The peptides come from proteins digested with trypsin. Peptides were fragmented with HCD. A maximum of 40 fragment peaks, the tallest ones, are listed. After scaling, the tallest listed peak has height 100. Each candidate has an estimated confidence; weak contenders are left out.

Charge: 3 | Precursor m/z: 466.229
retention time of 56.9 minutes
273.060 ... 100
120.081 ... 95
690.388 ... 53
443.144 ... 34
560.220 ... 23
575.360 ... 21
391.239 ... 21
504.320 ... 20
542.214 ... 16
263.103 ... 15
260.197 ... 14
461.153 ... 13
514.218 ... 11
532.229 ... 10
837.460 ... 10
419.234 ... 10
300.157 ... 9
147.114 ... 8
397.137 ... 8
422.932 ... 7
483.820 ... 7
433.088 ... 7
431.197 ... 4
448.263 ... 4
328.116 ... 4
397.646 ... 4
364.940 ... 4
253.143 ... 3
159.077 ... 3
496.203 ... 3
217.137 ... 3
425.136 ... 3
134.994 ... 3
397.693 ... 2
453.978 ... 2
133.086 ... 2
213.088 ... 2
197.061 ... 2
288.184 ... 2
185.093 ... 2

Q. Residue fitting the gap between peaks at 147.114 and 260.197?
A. Peak-to-peak difference 113.083; matches leucine or isoleucine (L/I), residue mass 113.084.

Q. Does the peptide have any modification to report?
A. No modifications to list.

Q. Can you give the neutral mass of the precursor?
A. 1395.665 Da. Working: subtract the proton mass 1.00728 from the m/z, then multiply by 3.

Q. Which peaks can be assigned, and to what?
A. 147.114 [y(1)], 260.197 [y(2)], 391.239 [y(3)], 504.320 [y(4)], 575.360 [y(5)], 288.184 [y(5)(2+)], 690.388 [y(6)], 837.460 [y(7)], 419.234 [y(7)(2+)], 461.153 [b(4)], 560.220 [b(5)], 213.088 [b(2)-H2O], 328.116 [b(3)-H2O], 443.144 [b(4)-H2O], 542.214 [b(5)-H2O], 532.229 [a(5)], 263.103 [internal FD], 300.157 [internal DAL], 431.197 [internal DALM], 120.081 [immonium F]

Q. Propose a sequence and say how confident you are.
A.
1. ETDDVFDALMLK | high

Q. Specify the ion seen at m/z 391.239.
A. You are looking at y(3) at m/z 391.239, which corresponds to the last 3 residues (MLK), charge 1+.